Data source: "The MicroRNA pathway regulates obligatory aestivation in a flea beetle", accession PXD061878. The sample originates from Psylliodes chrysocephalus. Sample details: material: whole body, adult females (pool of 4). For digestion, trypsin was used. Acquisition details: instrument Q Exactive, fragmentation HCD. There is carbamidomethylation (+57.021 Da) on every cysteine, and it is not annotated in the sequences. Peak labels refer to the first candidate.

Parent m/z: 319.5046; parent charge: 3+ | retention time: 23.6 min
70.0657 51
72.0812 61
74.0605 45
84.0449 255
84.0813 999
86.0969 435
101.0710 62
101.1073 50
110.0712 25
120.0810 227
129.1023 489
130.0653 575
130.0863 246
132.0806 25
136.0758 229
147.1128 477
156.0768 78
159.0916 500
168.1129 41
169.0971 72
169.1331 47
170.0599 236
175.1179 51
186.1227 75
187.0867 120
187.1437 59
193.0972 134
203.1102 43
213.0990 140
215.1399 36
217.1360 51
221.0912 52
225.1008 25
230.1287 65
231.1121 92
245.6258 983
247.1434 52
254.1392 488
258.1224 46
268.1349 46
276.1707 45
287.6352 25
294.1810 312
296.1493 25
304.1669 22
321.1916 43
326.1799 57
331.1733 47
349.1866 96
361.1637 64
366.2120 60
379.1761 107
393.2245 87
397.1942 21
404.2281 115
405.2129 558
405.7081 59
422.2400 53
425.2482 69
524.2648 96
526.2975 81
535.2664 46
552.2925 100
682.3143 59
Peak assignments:
147.11  y(1) +K
74.06  y(1)²⁺
294.18  y(2) +F
422.24  y(3) +Q
186.12  b(2) +KG
349.19  b(3) +Y
535.27  b(4) +W
268.13  b(4)²⁺
129.10  y(1)-H2O
130.09  y(1)-NH3
276.17  y(2)-H2O
404.23  y(3)-H2O
405.21  y(3)-NH3
203.11  y(3)-NH3²⁺
296.15  y(4)-NH3²⁺
168.11  b(2)-H2O
169.10  b(2)-NH3
331.17  b(3)-H2O
101.11  a(1)
321.19  a(3)
84.04  Q-NH3 immonium
84.08  K-NH3 immonium
101.07  Q immonium
120.08  F immonium
136.08  Y immonium
159.09  W immonium
Peptide: KGYWQFK
Match probability: 0.99
Chemical formula: C48H65N11O10
Precursor mass error: +0.4 ppm
Intensity explained: 52%
Backbone bonds with an ion: 5 of 6
Protein match: Peptidase A1 domain-containing protein (PSYICH_LOCUS2317, A0A9P0CCU8)